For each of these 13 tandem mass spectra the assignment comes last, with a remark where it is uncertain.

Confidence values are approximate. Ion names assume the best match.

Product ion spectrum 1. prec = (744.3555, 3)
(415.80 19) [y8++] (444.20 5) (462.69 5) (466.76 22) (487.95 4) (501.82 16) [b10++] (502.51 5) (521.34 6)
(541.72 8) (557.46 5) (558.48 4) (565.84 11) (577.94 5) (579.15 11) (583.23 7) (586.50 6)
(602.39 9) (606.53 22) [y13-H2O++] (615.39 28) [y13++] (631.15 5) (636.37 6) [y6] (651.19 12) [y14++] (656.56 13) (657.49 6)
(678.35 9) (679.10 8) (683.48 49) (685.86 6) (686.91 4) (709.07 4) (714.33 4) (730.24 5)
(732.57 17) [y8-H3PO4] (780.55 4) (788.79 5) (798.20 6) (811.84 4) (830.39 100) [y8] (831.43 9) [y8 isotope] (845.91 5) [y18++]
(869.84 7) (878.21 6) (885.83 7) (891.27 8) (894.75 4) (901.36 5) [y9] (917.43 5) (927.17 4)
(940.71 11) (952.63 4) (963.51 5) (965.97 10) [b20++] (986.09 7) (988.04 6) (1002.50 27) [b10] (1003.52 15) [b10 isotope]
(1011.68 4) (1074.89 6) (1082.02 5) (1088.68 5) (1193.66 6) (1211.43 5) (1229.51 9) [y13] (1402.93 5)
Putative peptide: RLEAAATM(ox)AAPSGSAPPAS(ph)PGPK
Estimated probability: 99%
Intensity explained: 46%

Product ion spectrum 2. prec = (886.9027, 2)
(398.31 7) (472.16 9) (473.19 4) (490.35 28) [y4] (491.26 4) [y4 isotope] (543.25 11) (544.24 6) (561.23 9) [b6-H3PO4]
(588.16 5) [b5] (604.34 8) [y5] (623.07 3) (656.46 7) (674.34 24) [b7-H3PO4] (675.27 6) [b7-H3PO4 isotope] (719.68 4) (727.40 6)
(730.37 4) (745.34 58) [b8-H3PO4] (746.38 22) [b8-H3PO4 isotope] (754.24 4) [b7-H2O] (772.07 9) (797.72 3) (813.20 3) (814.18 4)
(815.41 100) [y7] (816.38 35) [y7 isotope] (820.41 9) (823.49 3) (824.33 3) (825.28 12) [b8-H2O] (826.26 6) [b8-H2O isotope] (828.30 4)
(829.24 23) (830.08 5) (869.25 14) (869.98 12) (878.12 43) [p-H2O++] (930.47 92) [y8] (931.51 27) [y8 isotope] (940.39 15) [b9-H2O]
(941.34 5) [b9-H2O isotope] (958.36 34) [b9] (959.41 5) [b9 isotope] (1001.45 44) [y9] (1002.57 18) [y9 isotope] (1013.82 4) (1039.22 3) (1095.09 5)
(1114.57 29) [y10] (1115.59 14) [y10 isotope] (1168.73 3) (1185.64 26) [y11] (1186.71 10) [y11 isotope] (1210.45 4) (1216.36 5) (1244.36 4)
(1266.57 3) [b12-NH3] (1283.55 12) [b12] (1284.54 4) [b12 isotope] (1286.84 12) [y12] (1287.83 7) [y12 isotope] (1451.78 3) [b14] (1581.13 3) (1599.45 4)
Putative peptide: S(ph)FTATALADPNNPAFR
Estimated probability: 80%
Other candidates: SFT(ph)ATALADPNNPAFR (15%)
The site of the modification is ambiguous.

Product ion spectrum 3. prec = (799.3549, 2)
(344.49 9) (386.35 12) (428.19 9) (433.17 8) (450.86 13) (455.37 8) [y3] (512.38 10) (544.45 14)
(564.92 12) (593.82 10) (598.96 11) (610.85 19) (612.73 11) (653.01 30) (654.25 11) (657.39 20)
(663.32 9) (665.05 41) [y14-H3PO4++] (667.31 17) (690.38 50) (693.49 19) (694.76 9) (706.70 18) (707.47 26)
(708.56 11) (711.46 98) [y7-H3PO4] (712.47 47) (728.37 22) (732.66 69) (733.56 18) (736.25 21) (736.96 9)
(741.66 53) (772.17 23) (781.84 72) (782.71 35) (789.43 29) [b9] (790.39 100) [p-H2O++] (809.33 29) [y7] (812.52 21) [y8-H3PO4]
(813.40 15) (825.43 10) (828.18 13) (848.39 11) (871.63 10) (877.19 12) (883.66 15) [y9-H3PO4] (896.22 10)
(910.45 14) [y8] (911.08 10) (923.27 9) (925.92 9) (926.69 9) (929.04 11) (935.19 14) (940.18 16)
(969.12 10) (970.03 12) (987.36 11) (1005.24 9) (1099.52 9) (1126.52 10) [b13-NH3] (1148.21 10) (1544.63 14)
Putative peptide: NGPSGM(ox)GATPGSLS(ph)LR
Estimated probability: 80%
Other candidates: NGPSGM(ox)GATPGS(ph)LSLR (15%)
The site of the modification is ambiguous.

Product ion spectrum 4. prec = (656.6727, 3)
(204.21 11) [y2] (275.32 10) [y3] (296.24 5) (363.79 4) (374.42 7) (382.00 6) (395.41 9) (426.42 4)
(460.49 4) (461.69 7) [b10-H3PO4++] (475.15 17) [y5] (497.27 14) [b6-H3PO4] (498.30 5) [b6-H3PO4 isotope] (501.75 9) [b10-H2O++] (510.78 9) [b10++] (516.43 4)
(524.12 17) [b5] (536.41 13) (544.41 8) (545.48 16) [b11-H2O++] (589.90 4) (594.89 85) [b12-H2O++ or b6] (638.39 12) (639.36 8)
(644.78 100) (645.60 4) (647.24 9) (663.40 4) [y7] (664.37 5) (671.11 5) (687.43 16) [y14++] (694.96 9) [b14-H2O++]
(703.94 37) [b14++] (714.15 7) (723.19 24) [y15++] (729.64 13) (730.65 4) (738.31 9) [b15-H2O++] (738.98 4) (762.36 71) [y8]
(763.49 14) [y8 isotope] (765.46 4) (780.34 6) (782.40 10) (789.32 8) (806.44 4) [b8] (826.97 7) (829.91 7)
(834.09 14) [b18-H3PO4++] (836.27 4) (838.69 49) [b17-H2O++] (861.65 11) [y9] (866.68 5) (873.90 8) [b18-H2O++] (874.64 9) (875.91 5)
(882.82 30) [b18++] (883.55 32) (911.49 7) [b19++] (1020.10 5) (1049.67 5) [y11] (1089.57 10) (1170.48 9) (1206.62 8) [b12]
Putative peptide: TVS(ph)GVAPNITSVVTSTVAGK
Estimated probability: 55%
Other candidates: T(ph)VSGVAPNITSVVTSTVAGK (45%)
The site of the modification is ambiguous.

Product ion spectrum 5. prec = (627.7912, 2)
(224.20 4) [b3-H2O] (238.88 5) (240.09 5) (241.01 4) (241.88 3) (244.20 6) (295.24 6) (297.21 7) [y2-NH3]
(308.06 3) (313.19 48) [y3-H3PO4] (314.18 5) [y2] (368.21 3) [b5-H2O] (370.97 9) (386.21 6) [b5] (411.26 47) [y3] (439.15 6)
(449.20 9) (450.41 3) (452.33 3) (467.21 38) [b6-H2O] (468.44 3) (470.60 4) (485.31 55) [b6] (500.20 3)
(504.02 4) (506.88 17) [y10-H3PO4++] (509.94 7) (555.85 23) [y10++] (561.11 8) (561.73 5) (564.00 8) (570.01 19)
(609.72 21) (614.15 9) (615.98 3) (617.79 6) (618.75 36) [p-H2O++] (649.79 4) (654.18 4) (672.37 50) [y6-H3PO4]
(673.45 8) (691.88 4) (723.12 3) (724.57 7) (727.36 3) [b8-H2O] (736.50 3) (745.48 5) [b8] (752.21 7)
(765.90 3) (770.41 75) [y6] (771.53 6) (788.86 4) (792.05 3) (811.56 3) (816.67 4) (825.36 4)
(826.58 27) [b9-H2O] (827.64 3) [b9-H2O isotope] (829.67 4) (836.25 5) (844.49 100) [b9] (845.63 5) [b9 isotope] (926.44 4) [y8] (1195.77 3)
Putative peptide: SGPSGVPYVPS(ph)K
Estimated probability: 99%
Intensity explained: 70%

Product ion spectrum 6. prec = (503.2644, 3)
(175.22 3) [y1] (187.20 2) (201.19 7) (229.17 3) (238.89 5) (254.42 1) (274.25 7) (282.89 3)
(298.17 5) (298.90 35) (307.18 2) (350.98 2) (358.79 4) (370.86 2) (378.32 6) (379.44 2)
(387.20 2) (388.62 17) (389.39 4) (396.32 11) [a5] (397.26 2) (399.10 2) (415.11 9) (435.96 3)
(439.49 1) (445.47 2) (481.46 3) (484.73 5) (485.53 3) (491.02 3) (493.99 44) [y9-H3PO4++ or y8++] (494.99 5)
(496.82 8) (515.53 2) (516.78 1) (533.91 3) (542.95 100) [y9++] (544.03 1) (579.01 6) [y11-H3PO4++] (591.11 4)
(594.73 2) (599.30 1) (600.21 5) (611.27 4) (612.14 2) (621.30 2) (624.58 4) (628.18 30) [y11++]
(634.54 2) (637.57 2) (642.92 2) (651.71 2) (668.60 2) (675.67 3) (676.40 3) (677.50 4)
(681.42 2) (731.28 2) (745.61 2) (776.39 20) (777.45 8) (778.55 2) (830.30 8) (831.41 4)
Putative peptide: GPVGLPPRPPS(ph)PTR
Estimated probability: 90%
Other candidates: GPVGLPPRPPSPT(ph)R (5%)
The site of the modification is ambiguous.
Intensity explained: 43%

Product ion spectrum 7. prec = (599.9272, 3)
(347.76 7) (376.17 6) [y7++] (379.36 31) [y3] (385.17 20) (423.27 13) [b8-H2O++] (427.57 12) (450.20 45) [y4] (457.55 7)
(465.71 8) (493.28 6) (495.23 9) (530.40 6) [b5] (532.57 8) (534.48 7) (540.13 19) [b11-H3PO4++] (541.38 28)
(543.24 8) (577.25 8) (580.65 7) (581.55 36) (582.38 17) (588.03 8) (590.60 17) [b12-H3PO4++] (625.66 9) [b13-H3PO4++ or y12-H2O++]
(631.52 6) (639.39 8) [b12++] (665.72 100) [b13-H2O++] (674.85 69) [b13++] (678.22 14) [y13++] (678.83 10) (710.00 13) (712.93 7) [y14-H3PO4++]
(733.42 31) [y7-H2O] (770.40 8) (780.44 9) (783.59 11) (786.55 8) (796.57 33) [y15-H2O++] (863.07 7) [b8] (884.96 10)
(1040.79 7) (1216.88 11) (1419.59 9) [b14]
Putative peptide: STSS(ph)SFADLAETAAFGR
Estimated probability: 30%
Other candidates: S(ph)TSSSFADLAETAAFGR (15%); STS(ph)SSFADLAETAAFGR (15%); ST(ph)SSSFADLAETAAFGR (15%)
The site of the modification is ambiguous.

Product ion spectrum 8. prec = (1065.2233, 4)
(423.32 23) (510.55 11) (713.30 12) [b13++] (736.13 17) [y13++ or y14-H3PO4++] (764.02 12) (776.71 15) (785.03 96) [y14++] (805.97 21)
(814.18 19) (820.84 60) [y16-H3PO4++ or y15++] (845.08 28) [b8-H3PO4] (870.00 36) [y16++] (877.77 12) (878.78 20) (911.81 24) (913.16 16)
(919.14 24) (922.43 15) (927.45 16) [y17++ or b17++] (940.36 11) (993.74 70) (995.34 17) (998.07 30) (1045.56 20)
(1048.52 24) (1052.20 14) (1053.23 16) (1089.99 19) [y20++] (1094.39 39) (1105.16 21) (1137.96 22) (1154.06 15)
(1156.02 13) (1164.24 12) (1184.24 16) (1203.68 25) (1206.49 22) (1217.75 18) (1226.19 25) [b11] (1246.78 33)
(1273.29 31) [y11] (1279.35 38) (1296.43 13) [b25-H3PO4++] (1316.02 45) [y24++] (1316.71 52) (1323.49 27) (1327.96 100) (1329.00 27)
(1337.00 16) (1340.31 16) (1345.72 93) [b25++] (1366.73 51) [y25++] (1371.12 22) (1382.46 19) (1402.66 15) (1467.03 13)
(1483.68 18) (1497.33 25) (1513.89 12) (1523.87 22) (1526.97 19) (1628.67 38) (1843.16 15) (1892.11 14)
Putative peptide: SM(ox)SLQVS(ph)NPADQATTPEPEPEVDVAPTPT(ph)IAEVDAAFEK
Estimated probability: 20%
Other candidates: S(ph)M(ox)SLQVSNPADQATTPEPEPEVDVAPTPT(ph)IAEVDAAFEK (15%); SM(ox)SLQVS(ph)NPADQATTPEPEPEVDVAPT(ph)PTIAEVDAAFEK (15%); S(ph)M(ox)SLQVSNPADQATTPEPEPEVDVAPT(ph)PTIAEVDAAFEK (15%)
The site of the modification is ambiguous.

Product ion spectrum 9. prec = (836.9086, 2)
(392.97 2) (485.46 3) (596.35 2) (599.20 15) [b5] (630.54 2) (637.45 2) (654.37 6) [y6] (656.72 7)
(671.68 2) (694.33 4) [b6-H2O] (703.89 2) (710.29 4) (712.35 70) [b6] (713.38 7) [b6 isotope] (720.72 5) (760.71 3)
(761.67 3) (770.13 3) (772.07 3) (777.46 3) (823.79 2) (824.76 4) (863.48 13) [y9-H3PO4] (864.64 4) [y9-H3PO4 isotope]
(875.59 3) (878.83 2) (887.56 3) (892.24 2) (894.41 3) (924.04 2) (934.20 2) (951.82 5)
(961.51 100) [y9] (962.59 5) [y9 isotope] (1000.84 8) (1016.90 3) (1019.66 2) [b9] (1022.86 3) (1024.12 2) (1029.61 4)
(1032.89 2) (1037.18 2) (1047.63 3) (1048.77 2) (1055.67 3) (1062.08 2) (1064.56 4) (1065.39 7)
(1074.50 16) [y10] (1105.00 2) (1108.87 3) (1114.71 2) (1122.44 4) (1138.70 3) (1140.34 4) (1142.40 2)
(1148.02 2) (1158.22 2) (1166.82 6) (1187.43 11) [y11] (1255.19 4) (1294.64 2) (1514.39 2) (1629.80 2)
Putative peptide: DPSWLLPPIAGS(ph)PSR
Estimated probability: 80%
Other candidates: DPSWLLPPIAGSPS(ph)R (15%)
The site of the modification is ambiguous.

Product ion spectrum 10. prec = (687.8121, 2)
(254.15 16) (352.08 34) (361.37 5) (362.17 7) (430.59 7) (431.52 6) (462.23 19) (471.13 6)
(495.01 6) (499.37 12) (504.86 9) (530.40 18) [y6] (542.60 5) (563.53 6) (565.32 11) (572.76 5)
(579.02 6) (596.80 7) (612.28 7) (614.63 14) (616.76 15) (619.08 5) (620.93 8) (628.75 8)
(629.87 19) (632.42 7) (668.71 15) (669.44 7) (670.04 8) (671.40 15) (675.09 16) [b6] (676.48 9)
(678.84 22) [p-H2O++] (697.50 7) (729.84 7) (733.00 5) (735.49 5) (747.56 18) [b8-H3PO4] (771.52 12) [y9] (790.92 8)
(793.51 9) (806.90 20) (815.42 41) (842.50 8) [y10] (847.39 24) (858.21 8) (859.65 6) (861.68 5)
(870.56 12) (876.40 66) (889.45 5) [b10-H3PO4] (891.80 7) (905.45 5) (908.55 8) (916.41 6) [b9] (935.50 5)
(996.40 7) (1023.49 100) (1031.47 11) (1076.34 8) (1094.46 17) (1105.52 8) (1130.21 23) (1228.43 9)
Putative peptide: S(ph)T(ph)ALAAAVAAVGGR
Estimated probability: 90%
Intensity explained: 12%

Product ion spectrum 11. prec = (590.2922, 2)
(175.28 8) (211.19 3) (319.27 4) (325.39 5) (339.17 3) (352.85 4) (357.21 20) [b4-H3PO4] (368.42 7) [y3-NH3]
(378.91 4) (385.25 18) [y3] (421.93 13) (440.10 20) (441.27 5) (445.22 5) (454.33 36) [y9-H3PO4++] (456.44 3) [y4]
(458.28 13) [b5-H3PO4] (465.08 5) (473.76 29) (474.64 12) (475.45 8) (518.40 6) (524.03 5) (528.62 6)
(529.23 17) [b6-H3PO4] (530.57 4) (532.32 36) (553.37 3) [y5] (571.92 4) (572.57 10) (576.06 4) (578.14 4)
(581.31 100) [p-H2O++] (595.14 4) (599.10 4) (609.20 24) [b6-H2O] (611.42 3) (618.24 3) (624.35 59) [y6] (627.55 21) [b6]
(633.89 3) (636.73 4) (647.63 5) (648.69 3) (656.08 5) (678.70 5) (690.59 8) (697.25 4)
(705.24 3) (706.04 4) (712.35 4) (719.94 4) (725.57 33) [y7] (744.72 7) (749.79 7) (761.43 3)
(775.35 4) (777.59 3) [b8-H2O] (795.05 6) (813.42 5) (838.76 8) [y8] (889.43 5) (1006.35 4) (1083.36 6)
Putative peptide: SSS(ph)LTAPAPLR
Estimated probability: 55%
Other candidates: S(ph)SSLTAPAPLR (30%); SS(ph)SLTAPAPLR (15%)
The site of the modification is ambiguous.

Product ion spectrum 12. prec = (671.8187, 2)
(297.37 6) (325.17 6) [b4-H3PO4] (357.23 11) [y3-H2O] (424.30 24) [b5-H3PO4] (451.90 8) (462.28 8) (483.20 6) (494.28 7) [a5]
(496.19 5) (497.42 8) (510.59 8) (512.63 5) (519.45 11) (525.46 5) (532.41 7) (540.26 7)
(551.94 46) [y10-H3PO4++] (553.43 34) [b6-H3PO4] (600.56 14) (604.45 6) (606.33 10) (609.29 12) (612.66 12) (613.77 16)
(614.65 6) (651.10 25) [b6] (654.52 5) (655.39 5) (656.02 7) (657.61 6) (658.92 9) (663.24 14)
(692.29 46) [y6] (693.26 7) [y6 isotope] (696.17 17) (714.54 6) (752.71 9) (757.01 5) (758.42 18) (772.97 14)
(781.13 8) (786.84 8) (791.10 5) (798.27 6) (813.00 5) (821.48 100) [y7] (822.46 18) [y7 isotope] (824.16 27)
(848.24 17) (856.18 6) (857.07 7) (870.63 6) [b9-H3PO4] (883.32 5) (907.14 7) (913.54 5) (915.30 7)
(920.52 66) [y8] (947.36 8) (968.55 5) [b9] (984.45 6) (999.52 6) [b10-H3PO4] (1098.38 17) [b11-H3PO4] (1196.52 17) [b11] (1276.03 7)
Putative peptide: AAS(ph)LVEGM(ox)LEVK
Estimated probability: 99%
Intensity explained: 52%

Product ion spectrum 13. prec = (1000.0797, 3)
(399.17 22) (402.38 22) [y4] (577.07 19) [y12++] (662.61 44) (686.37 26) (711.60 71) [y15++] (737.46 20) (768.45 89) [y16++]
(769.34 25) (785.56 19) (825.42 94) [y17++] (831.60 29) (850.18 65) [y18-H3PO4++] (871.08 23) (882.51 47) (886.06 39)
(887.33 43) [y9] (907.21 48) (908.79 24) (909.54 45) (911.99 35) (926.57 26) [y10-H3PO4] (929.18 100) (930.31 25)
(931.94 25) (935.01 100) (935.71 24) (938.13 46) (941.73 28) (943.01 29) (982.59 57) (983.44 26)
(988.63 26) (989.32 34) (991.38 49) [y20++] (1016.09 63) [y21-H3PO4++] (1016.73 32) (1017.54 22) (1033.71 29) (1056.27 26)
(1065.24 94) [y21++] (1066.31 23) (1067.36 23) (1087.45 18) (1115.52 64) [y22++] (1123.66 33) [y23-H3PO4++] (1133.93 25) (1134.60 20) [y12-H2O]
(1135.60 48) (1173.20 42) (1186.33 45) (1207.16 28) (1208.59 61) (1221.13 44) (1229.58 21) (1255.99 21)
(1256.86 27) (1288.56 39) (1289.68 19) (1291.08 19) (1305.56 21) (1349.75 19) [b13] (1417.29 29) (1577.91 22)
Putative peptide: TGSGS(ph)NANTFNAFNNPTAAGHS(ph)GGGFGGLR
Estimated probability: 45%
Other candidates: TGS(ph)GSNANTFNAFNNPTAAGHS(ph)GGGFGGLR (40%); T(ph)GSGSNANTFNAFNNPTAAGHS(ph)GGGFGGLR (10%)
The site of the modification is ambiguous.

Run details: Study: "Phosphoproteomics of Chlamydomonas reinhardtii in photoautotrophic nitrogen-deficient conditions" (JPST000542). The study asks which phosphorylation events depend on the kinase TAR1 in Chlamydomonas reinhardtii under photoautotrophic nitrogen-deficient conditions with air containing 5% CO2. Wild type, the tar1-1 mutant and a third line (C1, probably a complemented line) were sampled at 0, 0.5 and 6 h, with four replicates each, for phosphoproteomics. The digest was prepared with trypsin. The measurements were made on LTQ Orbitrap. Fragments were measured at unit resolution, so match them within 0.5 m/z.